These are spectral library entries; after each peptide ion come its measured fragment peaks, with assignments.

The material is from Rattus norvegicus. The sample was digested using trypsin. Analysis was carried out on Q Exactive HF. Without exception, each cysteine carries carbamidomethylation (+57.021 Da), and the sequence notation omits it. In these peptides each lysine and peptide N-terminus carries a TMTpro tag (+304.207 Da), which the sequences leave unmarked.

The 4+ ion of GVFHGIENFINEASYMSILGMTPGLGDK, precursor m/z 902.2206
Mz=136.076 I=25 annotation=imm Y
Mz=155.081 I=6 annotation=int(PG)
Mz=364.133 I=6
Mz=451.320 I=17 annotation=y1
Mz=566.347 I=6 annotation=y2
Mz=608.373 I=4 annotation=b3
Mz=623.368 I=26 annotation=y3
Mz=736.453 I=7 annotation=y4
Mz=745.432 I=9 annotation=b4
Mz=793.474 I=14 annotation=y5
Mz=802.453 I=9 annotation=b5
Mz=890.526 I=100 annotation=y6
Mz=915.536 I=8 annotation=b6
Mz=991.575 I=15 annotation=y7
Mz=1044.580 I=10 annotation=b7
Mz=1158.622 I=21 annotation=b8
Mz=1179.636 I=10 annotation=y9
Mz=1277.696 I=14 annotation=a9
Mz=1305.691 I=45 annotation=b9
Mz=1390.780 I=5 annotation=a10
Mz=1418.775 I=47 annotation=b10
Mz=1532.818 I=33 annotation=b11
Mz=1644.837 I=5 annotation=b12-17
Mz=1661.860 I=58 annotation=b12
Mz=1714.874 I=7 annotation=b13-18
Mz=1732.897 I=51 annotation=b13
Mz=1784.895 I=11
Mz=1791.934 I=4 annotation=a14
Mz=1801.917 I=92 annotation=b14-18
Mz=1819.929 I=51 annotation=b14
Mz=1936.985 I=8
Mz=1946.959 I=4
Mz=1954.998 I=7 annotation=a15
Mz=1964.982 I=41 annotation=b15-18
Mz=1982.993 I=13 annotation=b15
Mz=2114.033 I=11 annotation=b16
Mz=2165.036 I=10
Mz=2183.055 I=54 annotation=b17-18
Mz=2201.066 I=16 annotation=b17
Mz=2296.139 I=7 annotation=b18-18
Match probability: 99%

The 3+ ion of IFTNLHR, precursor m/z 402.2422
Mz=110.071 I=24 annotation=imm H
Mz=114.103 I=2
Mz=120.081 I=100 annotation=imm F
Mz=156.592 I=4 annotation=y2^2
Mz=158.092 I=4 annotation=y1-17
Mz=175.119 I=31 annotation=y1
Mz=195.655 I=7
Mz=213.135 I=2 annotation=y3^2
Mz=216.098 I=3 annotation=int(TN)
Mz=251.150 I=3 annotation=int(LH)
Mz=252.145 I=4
Mz=277.141 I=3
Mz=294.167 I=3 annotation=y2-18
Mz=295.151 I=8 annotation=y2-17
Mz=304.230 I=2
Mz=305.214 I=22 annotation=whole tag
Mz=312.178 I=22 annotation=y2
Mz=322.241 I=4
Mz=388.293 I=2
Mz=390.303 I=28 annotation=a1
Mz=408.235 I=3 annotation=y3-17
Mz=417.295 I=4
Mz=418.298 I=86 annotation=b1
Mz=425.262 I=18 annotation=y3
Mz=435.246 I=6
Mz=451.320 I=5
Mz=505.251 I=5
Mz=522.278 I=10 annotation=y4-17
Mz=537.372 I=5 annotation=a2
Mz=539.305 I=29 annotation=y4
Mz=550.273 I=5
Mz=565.367 I=31 annotation=b2
Mz=623.325 I=8 annotation=y5-17
Mz=640.352 I=24 annotation=y5
Mz=648.404 I=7 annotation=b3-18
Mz=666.414 I=6 annotation=b3
Mz=770.394 I=5 annotation=y6-17
Mz=780.457 I=5 annotation=b4
Mz=781.442 I=3
Mz=787.421 I=9 annotation=y6
Match probability: 99%

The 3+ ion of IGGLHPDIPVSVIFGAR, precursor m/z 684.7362
Mz=110.071 I=57 annotation=imm H
Mz=120.081 I=12 annotation=imm F
Mz=166.086 I=4
Mz=169.133 I=4
Mz=175.119 I=5 annotation=y1
Mz=185.092 I=3 annotation=int(PD-28)
Mz=213.087 I=23 annotation=int(PD)
Mz=298.176 I=4
Mz=323.225 I=5
Mz=326.171 I=5 annotation=int(PDI)
Mz=391.242 I=4
Mz=391.746 I=10 annotation=b5^2
Mz=418.298 I=8 annotation=b1
Mz=451.320 I=6
Mz=532.341 I=14 annotation=b3
Mz=546.358 I=7
Mz=563.330 I=4 annotation=y5
Mz=617.431 I=16 annotation=a4
Mz=644.423 I=3
Mz=645.425 I=51 annotation=b4
Mz=662.399 I=3 annotation=y6
Mz=749.430 I=15 annotation=y7
Mz=752.473 I=4
Mz=754.489 I=16 annotation=a5
Mz=782.484 I=18 annotation=b5
Mz=848.498 I=9 annotation=y8
Mz=909.511 I=6
Mz=945.551 I=100 annotation=y9
Mz=994.564 I=41 annotation=b7
Mz=1058.636 I=22 annotation=y10
Mz=1079.653 I=10 annotation=a8
Mz=1107.648 I=6 annotation=b8
Mz=1173.663 I=10 annotation=y11
Mz=1270.716 I=47 annotation=y12
Mz=1389.768 I=3 annotation=y13-18
Mz=1407.777 I=3 annotation=y13
Mz=1896.067 I=6
Mz=1953.053 I=4
Mz=2051.189 I=7
Mz=2267.214 I=5
Match probability: 99%